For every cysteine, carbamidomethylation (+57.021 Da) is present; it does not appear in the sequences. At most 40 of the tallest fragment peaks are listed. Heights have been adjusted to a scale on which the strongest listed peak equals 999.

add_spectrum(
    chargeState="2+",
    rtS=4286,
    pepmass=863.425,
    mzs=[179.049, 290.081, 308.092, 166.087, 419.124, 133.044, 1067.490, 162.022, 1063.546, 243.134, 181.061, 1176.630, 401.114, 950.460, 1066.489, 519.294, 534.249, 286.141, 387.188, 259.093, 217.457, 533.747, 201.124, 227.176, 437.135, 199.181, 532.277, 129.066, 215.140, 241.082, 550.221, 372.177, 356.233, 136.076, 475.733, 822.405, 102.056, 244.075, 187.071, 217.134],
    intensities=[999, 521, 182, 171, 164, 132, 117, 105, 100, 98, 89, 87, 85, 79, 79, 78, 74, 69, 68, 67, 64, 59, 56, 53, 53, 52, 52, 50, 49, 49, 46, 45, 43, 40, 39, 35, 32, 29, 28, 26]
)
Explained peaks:
179.049: y1 +C
308.092: y2 +E
437.135: y3 +E
550.221: y4 +I
356.233: b2 +K[+114.0429]L
519.294: b3 +Y
822.405: b6 +SSE
950.460: b7 +Q
475.733: b7²⁺
1063.546: b8 +L
532.277: b8²⁺
1176.630: b9 +L
290.081: y2-H2O
419.124: y3-H2O
199.181: int. LL-CO
215.140: int. IE-CO
227.176: int. LL
241.082: int. EE-H2O
243.134: int. IE
259.093: int. EE
372.177: int. IEE
102.056: immonium E
133.044: immonium C(cam)
136.076: immonium Y
Match: K[+114.0429]LYSSEQLLIEEC
Conf.: 0.99
Backbone bonds with an ion: 9 of 12 | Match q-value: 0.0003 | Protein match: DNA damage-inducible transcript 4 protein (DDIT4, Q9NX09) | Species: Homo sapiens | Order not fixed by the main ion series: K1-L2, S4-E6

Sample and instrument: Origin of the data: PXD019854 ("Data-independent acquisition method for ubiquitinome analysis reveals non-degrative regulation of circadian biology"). The sample was sourced from Homo sapiens. Experimental condition: strain: U2OS; material: cells; treatment: MG132 (proteasome inhibitor); dose: 10 µM; time: 4 h; medium: DMEM with 10% fetal bovine serum; extract: diGly (K-ε-GG) antibody enrichment; fraction: pool P2. The digesting enzyme was trypsin. The peptide ions were fragmented by HCD; the mass spectrometer was Q Exactive.